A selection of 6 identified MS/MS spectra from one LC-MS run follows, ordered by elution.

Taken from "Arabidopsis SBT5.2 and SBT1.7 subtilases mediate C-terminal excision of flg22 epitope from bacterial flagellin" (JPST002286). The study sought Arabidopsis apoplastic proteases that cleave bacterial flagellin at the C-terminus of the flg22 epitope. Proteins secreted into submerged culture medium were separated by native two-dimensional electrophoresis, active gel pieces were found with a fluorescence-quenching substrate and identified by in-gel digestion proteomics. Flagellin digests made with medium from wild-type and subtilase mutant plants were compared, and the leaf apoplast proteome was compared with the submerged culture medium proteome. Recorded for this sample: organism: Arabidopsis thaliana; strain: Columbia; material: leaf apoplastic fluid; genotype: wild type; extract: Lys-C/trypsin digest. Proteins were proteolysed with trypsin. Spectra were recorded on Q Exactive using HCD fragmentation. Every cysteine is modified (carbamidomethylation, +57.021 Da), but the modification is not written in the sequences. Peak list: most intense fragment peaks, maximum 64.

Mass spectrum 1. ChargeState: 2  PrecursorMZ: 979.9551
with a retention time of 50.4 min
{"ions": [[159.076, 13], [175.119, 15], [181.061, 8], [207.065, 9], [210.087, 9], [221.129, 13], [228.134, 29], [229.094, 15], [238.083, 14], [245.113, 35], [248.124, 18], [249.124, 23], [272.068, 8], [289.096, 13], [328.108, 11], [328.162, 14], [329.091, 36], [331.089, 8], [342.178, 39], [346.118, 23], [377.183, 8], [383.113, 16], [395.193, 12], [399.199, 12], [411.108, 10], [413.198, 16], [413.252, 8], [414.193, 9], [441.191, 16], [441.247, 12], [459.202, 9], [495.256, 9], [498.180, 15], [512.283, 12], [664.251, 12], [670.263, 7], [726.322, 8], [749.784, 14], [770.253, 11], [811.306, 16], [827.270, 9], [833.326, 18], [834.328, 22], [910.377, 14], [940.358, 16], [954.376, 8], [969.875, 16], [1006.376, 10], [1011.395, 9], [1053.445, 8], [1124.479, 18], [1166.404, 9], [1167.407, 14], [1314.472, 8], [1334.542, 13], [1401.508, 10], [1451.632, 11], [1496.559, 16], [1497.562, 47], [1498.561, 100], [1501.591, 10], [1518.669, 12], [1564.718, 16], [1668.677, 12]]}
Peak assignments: y3 +TGA (248.124), y4 +F (395.193), y13 (1334.542), y15 +AL (1518.669), b2 +IN (228.134), b3 +N (342.178), b4 +V (441.247), b5 +A (512.283), b14 (1451.632), b14 2+ (726.322), b15 +L (1564.718), y4-H2O (377.183), b5-NH3 (495.256), a4 (413.252)
Peptide matches:
* INNVALGCGHDNEGLFTGA [90%]
Mods: only the fixed ones
Precursor mass error: +0.2 ppm
Cleavages seen: 8 of 18
Specificity: one end was not made by the enzyme
Order not shown by the fragments: I1-N2, G7-G14, T17-A19

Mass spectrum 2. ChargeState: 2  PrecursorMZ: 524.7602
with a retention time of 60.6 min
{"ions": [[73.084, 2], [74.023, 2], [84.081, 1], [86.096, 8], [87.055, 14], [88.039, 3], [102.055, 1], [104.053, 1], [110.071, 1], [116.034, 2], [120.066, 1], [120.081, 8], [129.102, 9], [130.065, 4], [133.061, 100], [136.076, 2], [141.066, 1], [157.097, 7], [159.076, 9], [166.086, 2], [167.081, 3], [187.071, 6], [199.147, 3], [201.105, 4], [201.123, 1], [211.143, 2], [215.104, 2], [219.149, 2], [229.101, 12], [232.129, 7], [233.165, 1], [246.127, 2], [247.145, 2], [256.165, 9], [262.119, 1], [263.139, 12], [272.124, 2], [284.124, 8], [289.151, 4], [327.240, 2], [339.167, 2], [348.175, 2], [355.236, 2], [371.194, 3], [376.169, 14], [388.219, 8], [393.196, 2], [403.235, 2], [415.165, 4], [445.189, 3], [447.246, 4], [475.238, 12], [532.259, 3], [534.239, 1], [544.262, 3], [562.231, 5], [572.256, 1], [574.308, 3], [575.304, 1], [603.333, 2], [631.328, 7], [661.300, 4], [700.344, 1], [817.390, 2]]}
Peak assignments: y1 +N (133.061), y2 +V (232.129), y3 +G (289.151), y4 +V (388.219), b2 +DA (187.071), b3 +P (284.124), b4 +M (415.165), b5 +F (562.231), b6 +V (661.300), b8 +VG (817.390), y1-NH3 (116.034), y2-NH3 (215.104), y3-NH3 (272.124), y4-NH3 (371.194), a1 (88.039), a2 (159.076), a5 (534.239), int VG-CO (129.102), int VG (157.097), int PM-CO (201.105), int FV-CO (219.149), int PM (229.101), int FV (247.145), int VVG (256.165), int VVGV (355.236), int PMF (376.169), int FVVG (403.235), int PMFV (475.238), int PMFVV (574.308), int PMFVVG (631.328), imm N (87.055), imm M (104.053), imm F (120.081)
Peptide matches:
* DAPMFVVGVN [99%]
Mods: none
Precursor mass error: -0.1 ppm
Cleavages seen: 8 of 9
Specificity: one end was not made by the enzyme
Order not shown by the fragments: D1-A2

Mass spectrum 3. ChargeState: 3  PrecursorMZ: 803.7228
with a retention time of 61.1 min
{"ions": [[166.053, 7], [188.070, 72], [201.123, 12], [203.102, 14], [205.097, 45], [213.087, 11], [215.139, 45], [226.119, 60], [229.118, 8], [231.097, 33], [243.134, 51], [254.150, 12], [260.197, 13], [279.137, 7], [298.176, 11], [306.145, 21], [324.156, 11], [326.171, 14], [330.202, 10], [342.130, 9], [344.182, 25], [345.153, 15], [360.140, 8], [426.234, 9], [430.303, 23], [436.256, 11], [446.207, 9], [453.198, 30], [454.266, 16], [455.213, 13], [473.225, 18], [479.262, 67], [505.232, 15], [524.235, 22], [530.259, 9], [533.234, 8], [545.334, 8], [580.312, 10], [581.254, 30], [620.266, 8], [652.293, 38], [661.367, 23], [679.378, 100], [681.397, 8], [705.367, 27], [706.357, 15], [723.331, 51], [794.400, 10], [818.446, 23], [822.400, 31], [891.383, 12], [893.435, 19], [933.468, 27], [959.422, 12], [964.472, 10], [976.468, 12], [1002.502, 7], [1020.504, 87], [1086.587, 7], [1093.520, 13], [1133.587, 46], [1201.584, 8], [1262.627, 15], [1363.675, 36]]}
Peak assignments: y1 +W (205.097), y2 +T (306.145), b2 +VT (201.123), b3 +P (298.176), b4 +Q (426.234), b6 +PG (580.312), b7 +V (679.378), y3-H2O (345.153), y4-H2O (446.207), y5-H2O (533.234), y6-H2O (620.266), y9-H2O (891.383), b7-H2O (661.367)
Peptide matches:
* VTPQPGVPPEEAGAAVAAESSTGTW [90%]
Mods: none
Precursor mass error: -1.2 ppm
Cleavages seen: 7 of 24
Specificity: one end was not made by the enzyme
Order not shown by the fragments: V1-T2, P5-G6, P8-G23

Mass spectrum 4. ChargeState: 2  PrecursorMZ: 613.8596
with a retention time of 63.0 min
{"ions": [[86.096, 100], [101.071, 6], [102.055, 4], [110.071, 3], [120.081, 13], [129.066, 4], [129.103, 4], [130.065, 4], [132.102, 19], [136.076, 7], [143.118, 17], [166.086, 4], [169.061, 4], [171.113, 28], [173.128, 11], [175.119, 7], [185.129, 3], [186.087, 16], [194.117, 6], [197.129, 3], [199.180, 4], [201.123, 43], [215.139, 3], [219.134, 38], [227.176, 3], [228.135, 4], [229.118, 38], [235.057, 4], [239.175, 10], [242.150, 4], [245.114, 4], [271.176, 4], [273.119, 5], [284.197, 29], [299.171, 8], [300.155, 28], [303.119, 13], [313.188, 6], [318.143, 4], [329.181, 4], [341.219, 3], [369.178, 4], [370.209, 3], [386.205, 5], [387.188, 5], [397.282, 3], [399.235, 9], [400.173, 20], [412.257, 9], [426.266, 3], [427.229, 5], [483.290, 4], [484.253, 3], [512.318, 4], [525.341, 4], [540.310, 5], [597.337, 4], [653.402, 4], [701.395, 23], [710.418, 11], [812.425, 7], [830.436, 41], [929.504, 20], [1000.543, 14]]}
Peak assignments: y1 +L (132.102), y2 +S (219.134), y10 (830.436), b2 +VA (171.113), b3 +I (284.197), b4 +L (397.282), b6 +GA (525.341), b8 +AG (653.402), b9 +G (710.418), y2-H2O (201.123), y3-H2O (329.181), y4-H2O (386.205), y4-NH3 (387.188), y10-H2O (812.425), a2 (143.118), int GA (129.066), int AI (185.129), int GQ (186.087), int IL-CO (199.180), int IL (227.176), int GGI (228.135), int LGA (242.150), int GQS (273.119), int IGQ (299.171), int LGAA (313.188), imm L/I (86.096), imm Q (101.071)
Peptide matches:
* VAILGAAGGIGQSL [99%]
Mods: none
Precursor mass error: +1.3 ppm
Cleavages seen: 8 of 13
Specificity: one end was not made by the enzyme
Order not shown by the fragments: V1-A2, G5-A6, A7-G8, I10-Q12

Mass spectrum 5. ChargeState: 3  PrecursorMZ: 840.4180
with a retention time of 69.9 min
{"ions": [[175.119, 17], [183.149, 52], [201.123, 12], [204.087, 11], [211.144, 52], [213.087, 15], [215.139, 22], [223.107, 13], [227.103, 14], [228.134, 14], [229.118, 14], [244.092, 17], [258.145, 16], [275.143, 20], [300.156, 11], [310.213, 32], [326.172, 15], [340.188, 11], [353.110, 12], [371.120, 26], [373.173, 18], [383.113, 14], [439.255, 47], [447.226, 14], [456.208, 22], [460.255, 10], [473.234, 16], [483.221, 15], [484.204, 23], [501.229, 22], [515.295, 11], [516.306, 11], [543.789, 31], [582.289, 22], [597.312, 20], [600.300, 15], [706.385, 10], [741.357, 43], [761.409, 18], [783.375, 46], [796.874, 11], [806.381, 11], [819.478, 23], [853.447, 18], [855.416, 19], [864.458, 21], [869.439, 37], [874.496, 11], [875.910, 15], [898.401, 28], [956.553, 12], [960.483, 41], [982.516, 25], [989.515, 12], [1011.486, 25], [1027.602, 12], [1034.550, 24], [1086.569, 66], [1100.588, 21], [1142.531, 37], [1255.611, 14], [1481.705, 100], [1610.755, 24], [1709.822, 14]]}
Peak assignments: y1 +R (175.119), y4 +GID (460.255), y5 +H (597.312), y7 +GE (783.375), y8 +D (898.401), y9 +L (1011.486), y10 +M (1142.531), y11 +I (1255.611), y13 +PE (1481.705), y13 2+ (741.357), y14 +E (1610.755), y15 +V (1709.822), y15 2+ (855.416), y17 2+ +PI (960.483), b2 +QD (244.092), b5 +SGL (501.229), b6 +V (600.300), y14-H2O 2+ (796.874), b4-NH3 (371.120), b5-H2O (483.221), b5-NH3 (484.204), b6-H2O (582.289), a5 (473.234), int PI-CO (183.149), int VE-CO (201.123), int PI (211.144), int EP (227.103), int VE (229.118), int SGL (258.145), int LVP (310.213), int VEP (326.172), int PEI (340.188), int DSGL (373.173), int PIVE (439.255)
Peptide matches:
* QDSGLVPIVEPEIMLDGEHGIDR [99%]
Mods: none
Precursor mass error: -2.1 ppm
Cleavages seen: 14 of 22
Specificity: one end was not made by the enzyme
Order not shown by the fragments: Q1-D2, S3-L5, P7-I8, P11-E12, G17-E18, G20-D22

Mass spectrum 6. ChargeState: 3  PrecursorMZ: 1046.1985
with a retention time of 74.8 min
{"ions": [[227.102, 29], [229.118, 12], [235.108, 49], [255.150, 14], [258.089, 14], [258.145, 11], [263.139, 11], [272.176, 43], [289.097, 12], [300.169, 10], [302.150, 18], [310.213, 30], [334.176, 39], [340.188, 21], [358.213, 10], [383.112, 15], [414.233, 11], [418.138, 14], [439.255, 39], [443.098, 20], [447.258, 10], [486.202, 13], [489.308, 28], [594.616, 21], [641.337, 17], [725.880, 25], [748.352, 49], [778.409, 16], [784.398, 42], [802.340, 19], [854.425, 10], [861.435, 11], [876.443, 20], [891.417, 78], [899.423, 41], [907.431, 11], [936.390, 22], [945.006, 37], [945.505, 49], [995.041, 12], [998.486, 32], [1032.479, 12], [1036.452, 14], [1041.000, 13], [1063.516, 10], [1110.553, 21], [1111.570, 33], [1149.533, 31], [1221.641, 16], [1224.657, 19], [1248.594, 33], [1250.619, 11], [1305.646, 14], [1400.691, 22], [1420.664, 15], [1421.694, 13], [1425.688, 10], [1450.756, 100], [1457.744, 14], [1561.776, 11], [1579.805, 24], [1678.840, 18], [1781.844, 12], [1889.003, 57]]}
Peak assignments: y7 (784.398), y8 +D (899.423), y9 +V (998.486), y10 +L (1111.570), y11 +I (1224.657), y13 +PE (1450.756), y13 2+ (725.880), y14 +E (1579.805), y17 +PIV (1889.003), y17 2+ (945.006), b2 +YA (235.108), b3 +V (334.176), b4 +I (447.258), b9 (1036.452), b10 +L (1149.533), b11 +V (1248.594), y2-NH3 (258.145), y14-H2O (1561.776), int EP (227.102), int VE (229.118), int CQ (289.097), int LVP (310.213), int PEI (340.188), int CQE (418.138), int PIVE (439.255), y17 2+ iso1 (945.505)
Peptide matches:
* YAVICQEN[Deamidated]GLVPIVEPEILVDGSHDIQK [95%]
* YAVICQ[Deamidated]ENGLVPIVEPEILVDGSHDIQK [5%]
Mods: deamidation on N8
Precursor mass error: -2.0 ppm
Cleavages seen: 13 of 27
Order not shown by the fragments: Y1-A2, C5-G9, P12-V14, P16-E17, G22-K28